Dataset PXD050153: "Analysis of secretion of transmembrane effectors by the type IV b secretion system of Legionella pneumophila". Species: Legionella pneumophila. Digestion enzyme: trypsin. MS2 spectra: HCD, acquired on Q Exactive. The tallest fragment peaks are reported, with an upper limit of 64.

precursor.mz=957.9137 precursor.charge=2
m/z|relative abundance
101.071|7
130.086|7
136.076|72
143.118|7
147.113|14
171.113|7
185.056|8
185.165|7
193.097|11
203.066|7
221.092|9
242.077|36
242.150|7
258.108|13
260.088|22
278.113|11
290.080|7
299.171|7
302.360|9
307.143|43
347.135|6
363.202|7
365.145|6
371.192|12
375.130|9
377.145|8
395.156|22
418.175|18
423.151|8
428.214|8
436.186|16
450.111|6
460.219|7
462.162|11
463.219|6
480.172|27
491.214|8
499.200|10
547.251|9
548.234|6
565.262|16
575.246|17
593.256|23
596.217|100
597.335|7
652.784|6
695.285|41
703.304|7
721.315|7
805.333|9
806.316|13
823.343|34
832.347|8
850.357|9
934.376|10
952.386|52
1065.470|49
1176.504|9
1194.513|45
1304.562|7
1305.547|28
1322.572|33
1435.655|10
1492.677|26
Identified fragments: 101.071 imm. Q; 130.086 y1-NH3; 136.076 imm. Y; 143.118 int GL-CO; 147.113 y1; 171.113 int GL; 185.056 b2-H2O; 193.097 int GY-CO; 203.066 b2; 221.092 int GY; 242.077 b3-H2O; 242.150 int LQ; 258.108 int QE; 260.088 b3; 278.113 int GYG; 290.080 int C(cam)E; 299.171 int GLQ; 307.143 y2; 365.145 int SGYG; 371.192 int LQE; 395.156 a4; 418.175 y3-H2O; 423.151 b4; 428.214 int GLQE; 436.186 y3; 450.111 int C(cam)EC(cam); 462.162 b5-H2O; 480.172 b5; 565.262 a6; 575.246 b6-H2O; 593.256 b6; 596.217 y4; 652.784 y10-H2O 2+; 695.285 y5; 703.304 b7-H2O; 721.315 b7; 805.333 y6-H2O; 806.316 y6-NH3; 823.343 y6; 832.347 b8-H2O; 850.357 b8; 934.376 y7-H2O; 952.386 y7; 1065.470 y8; 1176.504 y9-H2O; 1194.513 y9; 1304.562 y10-H2O; 1305.547 y10-NH3; 1322.572 y10; 1435.655 y11; 1492.677 y12
Possible sequences:
#1 DSGYGLQELEQVC(cam)EC(cam)K 99%
Calculated mass: 1913.8135 Da
Intensity explained: 91%
Backbone bonds with an ion: 14 of 15
Neutral mass: 1913.813 Da
Order taken from the database: D1-S2